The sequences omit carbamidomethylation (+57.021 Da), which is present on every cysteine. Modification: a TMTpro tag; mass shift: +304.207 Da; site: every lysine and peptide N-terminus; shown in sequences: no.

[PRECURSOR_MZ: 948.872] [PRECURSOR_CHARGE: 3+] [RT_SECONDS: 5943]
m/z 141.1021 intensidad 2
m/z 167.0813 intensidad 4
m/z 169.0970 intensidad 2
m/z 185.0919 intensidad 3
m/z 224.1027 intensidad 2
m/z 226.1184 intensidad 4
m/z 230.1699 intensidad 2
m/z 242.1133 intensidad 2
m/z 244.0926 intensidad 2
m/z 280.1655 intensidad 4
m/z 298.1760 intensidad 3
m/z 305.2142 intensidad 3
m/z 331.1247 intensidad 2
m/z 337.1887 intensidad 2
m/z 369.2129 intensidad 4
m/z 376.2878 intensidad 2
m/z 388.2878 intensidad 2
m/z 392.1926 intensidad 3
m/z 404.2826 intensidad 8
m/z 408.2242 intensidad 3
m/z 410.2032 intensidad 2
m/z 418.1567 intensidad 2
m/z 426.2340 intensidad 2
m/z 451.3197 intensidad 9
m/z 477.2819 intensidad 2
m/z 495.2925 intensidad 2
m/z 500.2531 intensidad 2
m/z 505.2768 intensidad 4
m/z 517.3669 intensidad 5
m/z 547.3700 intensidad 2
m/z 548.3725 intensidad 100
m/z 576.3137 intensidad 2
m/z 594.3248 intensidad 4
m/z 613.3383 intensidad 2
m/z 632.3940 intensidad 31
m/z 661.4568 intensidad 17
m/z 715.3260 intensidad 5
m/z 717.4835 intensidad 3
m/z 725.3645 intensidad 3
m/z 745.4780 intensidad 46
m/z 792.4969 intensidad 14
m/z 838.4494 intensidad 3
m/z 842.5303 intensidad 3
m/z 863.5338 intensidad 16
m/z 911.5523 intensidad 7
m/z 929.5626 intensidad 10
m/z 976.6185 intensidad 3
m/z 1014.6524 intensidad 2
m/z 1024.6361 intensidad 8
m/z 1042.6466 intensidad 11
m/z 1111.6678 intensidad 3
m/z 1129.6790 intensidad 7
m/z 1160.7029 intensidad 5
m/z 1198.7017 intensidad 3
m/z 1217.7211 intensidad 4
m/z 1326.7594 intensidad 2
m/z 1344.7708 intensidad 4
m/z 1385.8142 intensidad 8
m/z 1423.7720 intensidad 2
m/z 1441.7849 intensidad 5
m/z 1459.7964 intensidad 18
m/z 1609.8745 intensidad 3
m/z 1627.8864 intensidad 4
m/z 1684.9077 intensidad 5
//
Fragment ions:
- 548.3725: y2
- 745.4780: b4
- 632.3940: b3
- 1459.7964: b11
- 661.4568: y3
- 863.5338: y5
- 792.4969: y4
- 1042.6466: b7
- 929.5626: b6
- 451.3197: y1
- 404.2826: b1
- 1385.8142: y11
- 1024.6361: b7-H2O
- 911.5523: b6-H2O
- 1129.6790: b8
- 1160.7029: y8
- 1684.9077: b14
- 517.3669: b2
- 1441.7849: b11-H2O
- 1217.7211: y9
- 1627.8864: b13
- 226.1184: internal PAG
- 280.1655: internal LPS-H2O
- 167.0813: internal PS-H2O
- 1344.7708: b10
- 369.2129: internal PSLA
- 1111.6678: b8-H2O
- 305.2142: cleaved tag
- 298.1760: internal LPS
- 842.5303: b5
- 1609.8745: b13-H2O
- 185.0919: internal PS
- 717.4835: a4
- 1198.7017: b9-H2O
- 976.6185: y6
- 1014.6524: a7
- 418.1567: internal SSQD
- 410.2032: internal PAGPS
- 376.2878: a1
- 169.0970: internal PA
- 500.2531: internal PSLAM
- 1326.7594: b10-H2O
- 331.1247: internal SQD
- 224.1027: internal GPS-H2O
- 141.1021: internal PA-CO
- 613.3383: internal PSLAML
- 244.0926: internal QD
- 242.1133: internal GPS
Plausible peptides:
- VLDLPSLSSQDPAGPSLAMLPK	99%
Mods: only the fixed ones
Formula: C115[13C]14H216N26[15N]4O38S
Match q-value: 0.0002
Source protein: Inter alpha-trypsin inhibitor, heavy chain 4 (Itih4, F7EYF5)
Position in protein: 700-721
Measured neutral mass: 2843.594 Da

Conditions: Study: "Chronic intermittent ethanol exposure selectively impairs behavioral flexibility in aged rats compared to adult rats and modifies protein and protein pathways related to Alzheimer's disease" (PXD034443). The biological material was derived from Rattus norvegicus. Proteolytic enzyme: trypsin. Note that the instrument was Q Exactive HF.